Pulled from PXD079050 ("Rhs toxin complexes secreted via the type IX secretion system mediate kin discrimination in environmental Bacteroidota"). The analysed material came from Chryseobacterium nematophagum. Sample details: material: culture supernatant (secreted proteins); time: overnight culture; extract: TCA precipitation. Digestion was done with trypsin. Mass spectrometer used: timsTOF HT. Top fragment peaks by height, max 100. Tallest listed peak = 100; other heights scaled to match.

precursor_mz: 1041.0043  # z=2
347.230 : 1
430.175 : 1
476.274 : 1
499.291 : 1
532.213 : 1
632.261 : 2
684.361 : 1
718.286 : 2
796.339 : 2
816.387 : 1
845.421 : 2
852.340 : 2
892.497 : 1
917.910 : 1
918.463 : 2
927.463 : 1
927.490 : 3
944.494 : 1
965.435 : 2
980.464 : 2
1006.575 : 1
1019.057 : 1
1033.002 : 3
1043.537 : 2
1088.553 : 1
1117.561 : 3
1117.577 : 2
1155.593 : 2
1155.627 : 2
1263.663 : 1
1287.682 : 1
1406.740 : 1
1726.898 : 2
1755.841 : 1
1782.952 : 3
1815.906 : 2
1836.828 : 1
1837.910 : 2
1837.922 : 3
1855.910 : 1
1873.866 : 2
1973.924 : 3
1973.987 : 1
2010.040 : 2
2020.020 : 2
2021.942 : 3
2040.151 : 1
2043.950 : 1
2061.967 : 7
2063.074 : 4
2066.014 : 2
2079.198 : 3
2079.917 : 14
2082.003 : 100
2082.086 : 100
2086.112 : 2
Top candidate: NEWGMTVEEIPYREISK [90%]
Modifications: none
Formula: C92H141N23O30S
Calculated mass: 2079.9935 Da
Precursor mass error: +0.2 ppm
Matched intensity: 3%
Bond coverage: 6 of 16
Taxon: Chryseobacterium nematophagum
Measured neutral mass: 2079.994 Da
Order not fixed by the main ion series: N1-E2, G4-V7, E8-I10, P11-R13, I15-K17
Assignments:
- y15, 1837.91
- y7, 892.50
- y3, 347.23
- y10, 1263.66
- y4, 476.27
- b3, 430.18